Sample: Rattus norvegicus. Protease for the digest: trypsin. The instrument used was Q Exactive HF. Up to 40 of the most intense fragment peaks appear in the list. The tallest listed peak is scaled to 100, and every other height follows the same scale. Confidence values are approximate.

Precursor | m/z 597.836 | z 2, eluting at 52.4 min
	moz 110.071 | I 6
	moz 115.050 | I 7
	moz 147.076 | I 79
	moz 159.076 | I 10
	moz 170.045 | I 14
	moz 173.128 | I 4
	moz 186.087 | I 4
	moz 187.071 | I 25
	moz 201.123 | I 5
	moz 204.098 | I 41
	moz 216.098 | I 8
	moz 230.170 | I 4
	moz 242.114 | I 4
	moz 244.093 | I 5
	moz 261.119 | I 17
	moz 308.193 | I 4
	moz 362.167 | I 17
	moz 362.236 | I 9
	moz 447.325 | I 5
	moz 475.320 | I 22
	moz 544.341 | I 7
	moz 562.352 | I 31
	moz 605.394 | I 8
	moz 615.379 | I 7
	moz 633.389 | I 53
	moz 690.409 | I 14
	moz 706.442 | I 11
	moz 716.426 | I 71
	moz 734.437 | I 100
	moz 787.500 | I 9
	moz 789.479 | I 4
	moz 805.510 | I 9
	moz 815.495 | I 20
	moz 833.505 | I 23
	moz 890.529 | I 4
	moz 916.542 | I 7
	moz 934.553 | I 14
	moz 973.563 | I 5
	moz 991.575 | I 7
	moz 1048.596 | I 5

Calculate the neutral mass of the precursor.
It comes to 1193.657 Da, via (m/z − 1.00728) × 2.

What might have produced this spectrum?
- (+304.21)-GLSATVTGGQ	99%

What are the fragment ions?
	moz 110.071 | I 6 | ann unknown
	moz 115.050 | I 7 | ann internal GG
	moz 147.076 | I 79 | ann y1
	moz 159.076 | I 10 | ann internal SA
	moz 170.045 | I 14 | ann unknown
	moz 173.128 | I 4 | ann internal LS-CO
	moz 186.087 | I 4 | ann y2-H2O
	moz 187.071 | I 25 | ann y2-NH3
	moz 201.123 | I 5 | ann internal LS
	moz 204.098 | I 41 | ann y2
	moz 216.098 | I 8 | ann internal TGG
	moz 230.170 | I 4 | ann unknown
	moz 242.114 | I 4 | ann unknown
	moz 244.093 | I 5 | ann y3-NH3
	moz 261.119 | I 17 | ann y3
	moz 308.193 | I 4 | ann unknown
	moz 362.167 | I 17 | ann y4
	moz 362.236 | I 9 | ann b1
	moz 447.325 | I 5 | ann a2
	moz 475.320 | I 22 | ann b2
	moz 544.341 | I 7 | ann b3-H2O
	moz 562.352 | I 31 | ann b3
	moz 605.394 | I 8 | ann a4
	moz 615.379 | I 7 | ann b4-H2O
	moz 633.389 | I 53 | ann b4
	moz 690.409 | I 14 | ann unknown
	moz 706.442 | I 11 | ann a5
	moz 716.426 | I 71 | ann b5-H2O
	moz 734.437 | I 100 | ann b5
	moz 787.500 | I 9 | ann unknown
	moz 789.479 | I 4 | ann unknown
	moz 805.510 | I 9 | ann a6
	moz 815.495 | I 20 | ann b6-H2O
	moz 833.505 | I 23 | ann b6
	moz 890.529 | I 4 | ann unknown
	moz 916.542 | I 7 | ann b7-H2O
	moz 934.553 | I 14 | ann b7
	moz 973.563 | I 5 | ann b8-H2O
	moz 991.575 | I 7 | ann b8
	moz 1048.596 | I 5 | ann b9